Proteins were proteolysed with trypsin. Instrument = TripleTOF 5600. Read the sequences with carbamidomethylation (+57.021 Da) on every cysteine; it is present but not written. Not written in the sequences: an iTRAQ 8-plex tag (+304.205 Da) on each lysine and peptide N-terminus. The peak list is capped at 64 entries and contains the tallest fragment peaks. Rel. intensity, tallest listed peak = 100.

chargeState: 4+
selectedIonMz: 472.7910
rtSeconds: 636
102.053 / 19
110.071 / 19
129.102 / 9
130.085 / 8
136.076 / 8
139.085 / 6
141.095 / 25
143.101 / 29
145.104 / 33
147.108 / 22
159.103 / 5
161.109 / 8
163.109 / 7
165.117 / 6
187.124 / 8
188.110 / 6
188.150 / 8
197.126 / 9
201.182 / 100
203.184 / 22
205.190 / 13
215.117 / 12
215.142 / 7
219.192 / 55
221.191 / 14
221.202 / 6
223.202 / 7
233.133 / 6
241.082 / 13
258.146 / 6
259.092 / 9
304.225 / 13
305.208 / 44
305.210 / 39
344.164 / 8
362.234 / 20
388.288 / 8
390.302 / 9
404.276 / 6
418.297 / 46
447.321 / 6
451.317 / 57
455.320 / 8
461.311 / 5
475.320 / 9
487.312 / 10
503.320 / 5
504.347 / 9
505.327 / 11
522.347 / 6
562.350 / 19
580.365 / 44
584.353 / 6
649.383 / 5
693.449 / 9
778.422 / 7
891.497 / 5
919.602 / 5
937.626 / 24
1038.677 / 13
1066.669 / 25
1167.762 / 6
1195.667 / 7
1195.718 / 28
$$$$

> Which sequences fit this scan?
* LSKEEIEK (confidence 0.99)

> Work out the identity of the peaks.
- y1, 451.317
- b1, 418.297
- y2, 580.365
- whole tag, 305.210
- b5, 1195.718
- b4, 1066.669
- b3, 937.626
- y2-H2O, 562.350
- a4, 1038.677
- b2, 505.327
- b2-H2O, 487.312
- y3, 693.449
- a1, 390.302
- internal SKEE, 778.422
- internal SKE, 649.383
- b3-H2O, 919.602